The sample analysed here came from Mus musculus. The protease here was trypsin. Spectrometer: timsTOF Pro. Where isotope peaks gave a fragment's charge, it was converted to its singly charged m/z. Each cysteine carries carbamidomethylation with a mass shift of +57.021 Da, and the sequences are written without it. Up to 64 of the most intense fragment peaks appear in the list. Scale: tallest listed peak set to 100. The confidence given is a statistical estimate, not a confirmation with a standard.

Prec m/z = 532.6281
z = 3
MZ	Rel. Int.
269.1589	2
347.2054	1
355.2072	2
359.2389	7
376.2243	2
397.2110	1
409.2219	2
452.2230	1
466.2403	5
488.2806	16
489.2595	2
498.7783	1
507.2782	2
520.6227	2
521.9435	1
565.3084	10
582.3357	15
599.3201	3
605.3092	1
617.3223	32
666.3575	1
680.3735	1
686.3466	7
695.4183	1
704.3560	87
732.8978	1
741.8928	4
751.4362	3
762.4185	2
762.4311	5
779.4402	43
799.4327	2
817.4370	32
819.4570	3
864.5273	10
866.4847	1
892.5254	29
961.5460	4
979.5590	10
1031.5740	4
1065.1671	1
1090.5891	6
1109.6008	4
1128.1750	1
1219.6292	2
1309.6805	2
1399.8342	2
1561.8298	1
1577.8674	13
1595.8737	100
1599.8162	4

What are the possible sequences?
LSHQVK[hydroxyisobutyryl]ISEEALR (90%)

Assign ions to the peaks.
359.2389 y3, 409.2219 y7^2+, 452.2230 int SHQV, 466.2403 b4, 488.2806 y4, 507.2782 y8-H2O^2+, 565.3084 b5, 599.3201 y5-H2O, 617.3223 y5, 686.3466 y6-H2O, 704.3560 y6, 732.8978 y12-H2O^2+, 741.8928 y12^2+, 762.4185 b6-NH3, 779.4402 b6, 799.4327 y7-H2O, 817.4370 y7, 864.5273 a7, 892.5254 b7, 961.5460 b8-H2O, 979.5590 b8, 1031.5740 y8, 1090.5891 b9-H2O, 1219.6292 b10-H2O, 1595.8737 parent

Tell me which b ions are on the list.
b4, b5, b6, b7 and b8.

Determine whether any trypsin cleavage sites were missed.
Missed cleavages: none.